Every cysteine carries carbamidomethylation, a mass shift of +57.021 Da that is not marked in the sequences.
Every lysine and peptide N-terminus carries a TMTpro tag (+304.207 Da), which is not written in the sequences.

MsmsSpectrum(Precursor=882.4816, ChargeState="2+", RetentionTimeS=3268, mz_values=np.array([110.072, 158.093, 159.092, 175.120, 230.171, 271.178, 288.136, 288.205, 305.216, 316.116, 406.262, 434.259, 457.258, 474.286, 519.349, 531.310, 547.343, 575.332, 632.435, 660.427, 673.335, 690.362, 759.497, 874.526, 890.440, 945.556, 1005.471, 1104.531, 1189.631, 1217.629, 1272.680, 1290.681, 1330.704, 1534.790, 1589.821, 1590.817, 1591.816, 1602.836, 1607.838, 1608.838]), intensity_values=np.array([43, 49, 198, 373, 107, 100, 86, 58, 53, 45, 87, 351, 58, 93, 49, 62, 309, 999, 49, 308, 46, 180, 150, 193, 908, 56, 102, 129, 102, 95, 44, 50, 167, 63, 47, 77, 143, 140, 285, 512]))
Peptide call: ELIVDAEDTWIR - 99%
Modified residues: only the fixed ones; Elemental formula: C73[13C]7H127N17[15N]2O25; Theoretical neutral mass: 1762.9426 Da; Precursor error: +3.4 ppm; Share of listed intensity explained: 79%; Bond coverage: 11 of 11; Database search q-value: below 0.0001; Protein: Tenascin-R (Tnr, Q8BYI9); Residues: 1084-1095
What each peak is: 575.332 [y4], 890.440 [y7], 175.120 [y1], 434.259 [b1], 547.343 [b2], 660.427 [b3], 159.092 [immonium W], 874.526 [b5], 690.362 [y5], 1330.704 [y11], 759.497 [b4], 1104.531 [y9], 1189.631 [b8], 1005.471 [y8], 271.178 [y2-17], 1217.629 [y10], 474.286 [y3], 406.262 [a1], 288.136 [internal TW], 457.258 [y3-17], 288.205 [y2], 945.556 [b6], 305.216 [cleaved tag], 1290.681 [b9], 519.349 [a2], 632.435 [a3], 158.093 [y1-17], 673.335 [y5-17], 316.116 [internal DAE], 1272.680 [b9-18]

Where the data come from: Sample source (organism): Mus musculus. Sample details: material: medial prefrontal cortex. Digested with trypsin. Instrument used: Orbitrap Fusion Lumos.